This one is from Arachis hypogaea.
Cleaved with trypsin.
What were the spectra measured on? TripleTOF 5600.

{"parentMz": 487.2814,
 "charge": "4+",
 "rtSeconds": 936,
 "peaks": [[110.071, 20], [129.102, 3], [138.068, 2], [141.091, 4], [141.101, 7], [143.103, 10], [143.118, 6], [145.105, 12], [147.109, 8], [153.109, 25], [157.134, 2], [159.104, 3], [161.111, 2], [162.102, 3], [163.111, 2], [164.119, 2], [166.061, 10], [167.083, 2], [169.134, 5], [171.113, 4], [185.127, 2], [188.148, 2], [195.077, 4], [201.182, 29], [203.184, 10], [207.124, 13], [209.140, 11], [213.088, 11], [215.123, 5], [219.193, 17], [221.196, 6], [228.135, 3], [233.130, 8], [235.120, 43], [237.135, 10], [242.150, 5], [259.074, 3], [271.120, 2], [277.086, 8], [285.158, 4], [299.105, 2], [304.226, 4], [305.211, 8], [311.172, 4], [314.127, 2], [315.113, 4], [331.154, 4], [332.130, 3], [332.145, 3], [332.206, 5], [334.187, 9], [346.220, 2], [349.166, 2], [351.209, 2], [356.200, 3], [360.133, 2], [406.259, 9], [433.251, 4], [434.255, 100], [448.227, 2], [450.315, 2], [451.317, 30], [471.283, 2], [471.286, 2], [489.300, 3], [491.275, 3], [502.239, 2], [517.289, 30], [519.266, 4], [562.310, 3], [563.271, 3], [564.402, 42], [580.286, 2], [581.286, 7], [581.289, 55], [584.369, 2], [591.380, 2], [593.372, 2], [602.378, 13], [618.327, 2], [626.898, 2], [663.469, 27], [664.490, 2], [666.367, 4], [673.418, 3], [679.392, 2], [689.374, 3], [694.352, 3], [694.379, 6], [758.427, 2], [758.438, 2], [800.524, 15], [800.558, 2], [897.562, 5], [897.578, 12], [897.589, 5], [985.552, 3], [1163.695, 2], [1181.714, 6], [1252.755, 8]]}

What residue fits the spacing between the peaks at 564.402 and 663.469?
Observed difference: 99.067. Matching residue: valine (V). Residue mass: 99.068.

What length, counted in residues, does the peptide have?
A total of 12 residues.

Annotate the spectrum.
- 110.071: immonium H
- 143.118: int(GL-CO)
- 157.134: int(IA-CO)
- 171.113: int(GL)
- 185.127: int(IA)
- 207.124: int(PH-CO)
- 209.140: int(HV-CO)
- 228.135: int(LN)
- 235.120: int(PH)
- 237.135: int(HV)
- 242.150: int(IAG)
- 285.158: int(GLN)
- 305.211: tag ion
- 334.187: int(PHV)
- 406.259: a1
- 434.255: b1
- 448.227: int(NPHV)
- 451.317: y1
- 471.286: prec-CH4SO⁴⁺
- 517.289: b2-CH4SO
- 563.271: b2-H2O
- 564.402: y2
- 581.289: b2
- 591.380: y8²⁺
- 626.898: y9²⁺
- 663.469: y3
- 666.367: a3
- 694.379: b3
- 758.438: b5-CH4SO
- 800.524: y4
- 897.578: y5
- 1181.714: y8
- 1252.755: y9

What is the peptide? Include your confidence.
(itraq8)-EM(ox)IAGLNPHVIK(itraq8) - confident, 99%

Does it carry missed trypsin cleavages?
No missed cleavages.

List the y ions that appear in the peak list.
y1, y2, y3, y4, y5, y8 and y9.

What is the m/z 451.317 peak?
The ion observed at m/z 451.317 is y1. It represents the last residue (K), charge 1+.

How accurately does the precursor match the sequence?
A theoretical m/z of 487.2893 puts the error at -16.2 ppm.